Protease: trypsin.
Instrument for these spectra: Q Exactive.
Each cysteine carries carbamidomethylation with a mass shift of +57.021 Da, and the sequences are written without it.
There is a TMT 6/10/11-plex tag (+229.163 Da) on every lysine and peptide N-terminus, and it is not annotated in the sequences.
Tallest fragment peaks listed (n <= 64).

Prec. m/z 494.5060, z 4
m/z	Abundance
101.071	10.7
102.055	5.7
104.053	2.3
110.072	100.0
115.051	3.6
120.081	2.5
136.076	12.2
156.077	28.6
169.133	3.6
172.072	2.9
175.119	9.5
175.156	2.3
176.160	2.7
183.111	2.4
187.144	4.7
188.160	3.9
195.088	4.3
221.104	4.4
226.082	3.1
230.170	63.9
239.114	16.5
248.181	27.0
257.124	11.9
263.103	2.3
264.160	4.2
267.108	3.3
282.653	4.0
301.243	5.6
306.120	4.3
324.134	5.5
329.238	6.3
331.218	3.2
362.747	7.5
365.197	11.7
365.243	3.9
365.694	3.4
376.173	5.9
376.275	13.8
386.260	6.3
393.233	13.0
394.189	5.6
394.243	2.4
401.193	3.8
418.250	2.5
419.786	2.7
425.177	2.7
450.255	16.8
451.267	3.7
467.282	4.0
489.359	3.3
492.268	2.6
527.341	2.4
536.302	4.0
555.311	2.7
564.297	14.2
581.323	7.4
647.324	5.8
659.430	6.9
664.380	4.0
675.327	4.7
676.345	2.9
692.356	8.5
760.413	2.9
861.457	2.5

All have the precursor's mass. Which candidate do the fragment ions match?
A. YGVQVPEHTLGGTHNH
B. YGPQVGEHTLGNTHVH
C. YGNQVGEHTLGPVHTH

C fits best.

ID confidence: 0.99
What each peak is: 156.08 -> y1 | 257.12 -> y2 | 647.32 -> y6 | 760.41 -> y7 | 861.46 -> y8 | 393.23 -> b1 | 450.26 -> b2 | 564.30 -> b3 | 692.36 -> b4 | 239.11 -> y2-H2O | 376.17 -> y3-H2O | 675.33 -> b4-NH3 | 365.24 -> a1 | 536.30 -> a3 | 172.07 -> internal-GN | 267.11 -> internal-EH | 425.18 -> internal-GEHT | 101.07 -> Q immonium | 102.06 -> E immonium | 110.07 -> H immonium | 136.08 -> Y immonium | 230.17 -> cleaved tag